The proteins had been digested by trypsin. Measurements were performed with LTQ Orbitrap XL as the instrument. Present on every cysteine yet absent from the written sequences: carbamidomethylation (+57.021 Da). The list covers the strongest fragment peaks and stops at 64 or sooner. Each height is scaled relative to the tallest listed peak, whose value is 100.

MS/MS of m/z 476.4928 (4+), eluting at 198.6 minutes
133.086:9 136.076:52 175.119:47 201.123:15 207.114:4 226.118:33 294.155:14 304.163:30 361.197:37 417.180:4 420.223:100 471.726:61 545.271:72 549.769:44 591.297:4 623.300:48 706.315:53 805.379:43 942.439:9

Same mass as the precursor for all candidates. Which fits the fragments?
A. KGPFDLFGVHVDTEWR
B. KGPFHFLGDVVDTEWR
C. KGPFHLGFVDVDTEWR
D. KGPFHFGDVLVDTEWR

KGPFDLFGVHVDTEWR (A).

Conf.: 99%
Ions assigned:
* 175.119 = y1
* 361.197 = y2
* 591.297 = y4
* 706.315 = y5
* 805.379 = y6
* 942.439 = y7
* 471.726 = y7^2+
* 549.769 = y9^2+
* 623.300 = y10^2+
* 545.271 = b5
* 133.086 = b3-18^2+
* 207.114 = b4-17^2+
* 294.155 = int GVH
* 304.163 = int FGV